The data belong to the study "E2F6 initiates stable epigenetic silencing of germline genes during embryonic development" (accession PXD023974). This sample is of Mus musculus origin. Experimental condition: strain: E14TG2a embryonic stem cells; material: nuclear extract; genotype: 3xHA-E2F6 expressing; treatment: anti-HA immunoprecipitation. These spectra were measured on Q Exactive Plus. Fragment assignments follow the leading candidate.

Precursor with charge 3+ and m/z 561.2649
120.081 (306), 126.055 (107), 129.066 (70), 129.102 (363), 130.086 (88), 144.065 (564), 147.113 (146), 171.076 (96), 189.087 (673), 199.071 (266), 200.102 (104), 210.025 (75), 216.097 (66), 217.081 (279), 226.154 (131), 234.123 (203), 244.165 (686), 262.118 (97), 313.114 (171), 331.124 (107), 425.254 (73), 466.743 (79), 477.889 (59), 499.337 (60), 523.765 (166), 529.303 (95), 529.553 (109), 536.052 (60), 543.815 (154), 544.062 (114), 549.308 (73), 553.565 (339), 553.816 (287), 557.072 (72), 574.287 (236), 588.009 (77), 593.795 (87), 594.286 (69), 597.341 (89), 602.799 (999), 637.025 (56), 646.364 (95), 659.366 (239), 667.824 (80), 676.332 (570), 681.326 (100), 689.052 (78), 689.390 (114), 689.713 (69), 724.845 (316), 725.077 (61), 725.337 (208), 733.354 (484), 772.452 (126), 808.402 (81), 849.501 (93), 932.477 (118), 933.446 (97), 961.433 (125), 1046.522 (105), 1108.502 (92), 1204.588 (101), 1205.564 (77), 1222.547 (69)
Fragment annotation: 147.113 y1, 244.165 y2, 499.337 y4, 659.366 y5, 772.452 y6, 932.477 y7, 466.743 y7^2, 1046.522 y8, 523.765 y8^2, 574.287 y9^2, 1204.588 y10, 602.799 y10^2, 676.332 y11^2, 733.354 y12^2, 217.081 b2, 331.124 b3, 129.102 y1-H2O, 130.086 y1-NH3, 226.154 y2-H2O, 593.795 y10-H2O^2, 594.286 y10-NH3^2, 667.824 y11-NH3^2, 724.845 y12-NH3^2, 199.071 b2-H2O, 313.114 b3-H2O, 189.087 a2, 216.097 int. TN, 234.123 int. NF-CO, 262.118 int. NF, 120.081 Imm-F, 725.337 y12-NH3^2 13C
First choice: DTNFGTNC[+57.0215]IC[+57.0215]RVPK
Estimated confidence: 99%
Lower-ranked matches: none
Modifications: carbamidomethylation on C8 and carbamidomethylation on C10
Monoisotopic mass: 1680.7712 Da
Protein: Protein BUD31 homolog (Bud31, Q6PGH1)
Precursor neutral mass: 1680.773 Da
Order taken from the database: D1-T2, R11-V12